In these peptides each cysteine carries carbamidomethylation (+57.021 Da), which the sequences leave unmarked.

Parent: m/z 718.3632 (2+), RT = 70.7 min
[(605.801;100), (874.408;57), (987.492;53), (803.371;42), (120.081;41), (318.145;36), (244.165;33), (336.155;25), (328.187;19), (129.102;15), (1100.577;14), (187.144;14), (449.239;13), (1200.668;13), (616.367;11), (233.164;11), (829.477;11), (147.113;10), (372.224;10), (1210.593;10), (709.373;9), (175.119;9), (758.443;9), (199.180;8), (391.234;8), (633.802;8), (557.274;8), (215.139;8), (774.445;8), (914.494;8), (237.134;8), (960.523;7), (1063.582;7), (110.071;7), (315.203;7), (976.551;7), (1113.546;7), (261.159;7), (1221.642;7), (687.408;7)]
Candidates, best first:
#1 TSFILAGENMGPAK | 0.99
Elemental formula: C63H102N16O20S; Theoretical neutral mass: 1434.7177 Da; Precursor mass error: -4.1 ppm; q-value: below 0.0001; Protein: DNA ligase (ligA, A0A139KQI5); Position in protein: 659-672; Organism: Bacteroides intestinalis; Neutral mass: 1434.712 Da
Explained peaks: y1 +K 147.11 | y3 +PA 315.20 | y4 +G 372.22 | y8 803.37 | y9 +A 874.41 | y10 +L 987.49 | y11 +I 1100.58 | b3 +TSF 336.16 | b4 +I 449.24 | y1-18 129.10 | b3-18 318.15 | internal FI-28 233.16 | internal FI 261.16 | immonium F 120.08

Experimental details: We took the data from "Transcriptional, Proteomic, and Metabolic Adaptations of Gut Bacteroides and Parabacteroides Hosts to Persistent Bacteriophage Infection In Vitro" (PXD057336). For digestion, trypsin was used. Instrument and fragmentation method: Orbitrap Exploris 480, HCD.